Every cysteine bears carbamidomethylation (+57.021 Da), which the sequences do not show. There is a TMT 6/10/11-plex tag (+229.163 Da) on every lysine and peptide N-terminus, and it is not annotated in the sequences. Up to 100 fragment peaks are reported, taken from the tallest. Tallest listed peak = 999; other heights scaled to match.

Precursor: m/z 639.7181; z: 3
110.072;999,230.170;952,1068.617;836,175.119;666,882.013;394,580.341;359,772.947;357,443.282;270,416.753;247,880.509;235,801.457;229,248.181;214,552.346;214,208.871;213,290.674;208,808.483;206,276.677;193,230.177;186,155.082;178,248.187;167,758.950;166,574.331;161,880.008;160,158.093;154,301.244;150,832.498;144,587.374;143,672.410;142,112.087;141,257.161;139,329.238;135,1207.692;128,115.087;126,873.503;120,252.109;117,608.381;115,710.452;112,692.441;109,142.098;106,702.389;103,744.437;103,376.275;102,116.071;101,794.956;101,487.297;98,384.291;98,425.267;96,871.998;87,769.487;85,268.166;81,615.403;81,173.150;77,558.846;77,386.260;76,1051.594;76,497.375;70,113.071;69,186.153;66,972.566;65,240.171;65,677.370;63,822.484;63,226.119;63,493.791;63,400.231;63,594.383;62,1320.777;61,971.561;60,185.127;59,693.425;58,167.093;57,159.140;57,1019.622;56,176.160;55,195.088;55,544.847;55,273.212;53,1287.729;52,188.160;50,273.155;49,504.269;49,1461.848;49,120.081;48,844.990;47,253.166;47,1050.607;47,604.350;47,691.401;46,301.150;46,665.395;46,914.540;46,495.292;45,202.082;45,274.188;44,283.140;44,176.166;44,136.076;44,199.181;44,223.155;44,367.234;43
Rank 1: VGGHLRPGIVQSGGVVR
Estimated probability: 0.99
PTMs: only the fixed ones
Formula: C81[13C]4H146N27[15N]O22
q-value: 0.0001
From protein: Basement membrane-specific heparan sulfate proteoglycan core protein (HSPG2, P98160)
Location: 3525-3541
Assigned peaks:
  110.072 imm. H
  112.087 imm. R-17
  155.082 internal-PG
  158.093 y1-17
  167.093 internal-GH-28
  175.119 y1
  195.088 internal-GH
  202.082 internal-SGG
  230.170 cleaved tag
  252.109 internal-GGH
  257.161 y2-17
  268.166 internal-PGI
  274.188 y2
  290.674 b4^2
  301.150 internal-SGGV
  301.244 a1
  329.238 b1
  367.234 internal-PGIV
  386.260 b2
  416.753 b6-17^2
  425.267 b6^2
  443.282 b3
  487.297 y5
  493.791 b8-17^2
  495.292 internal-PGIVQ
  552.346 a4
  558.846 b9^2
  574.331 y6
  580.341 b4
  604.350 y12-17^2
  608.381 b10^2
  672.410 b11^2
  693.425 b5
  702.389 y7
  744.437 b13^2
  772.947 b14^2
  794.956 y16^2
  801.457 y8
  822.484 b15^2
  832.498 b6-17
  914.540 y9
  971.561 y10
  972.566 y10 isotope
  1050.607 y11-18
  1051.594 y11-17
  1068.617 y11
  1207.692 y12-17
  1320.777 y13-17

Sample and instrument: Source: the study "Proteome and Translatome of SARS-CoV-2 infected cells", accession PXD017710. Sample organism: Homo sapiens. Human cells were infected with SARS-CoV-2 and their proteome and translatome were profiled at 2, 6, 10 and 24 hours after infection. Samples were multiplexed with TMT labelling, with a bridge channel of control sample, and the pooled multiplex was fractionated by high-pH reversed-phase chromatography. Sample details: run type: fraction series; material: cells; fraction: 8. Cleaved with trypsin. Setup: Q Exactive HF, HCD.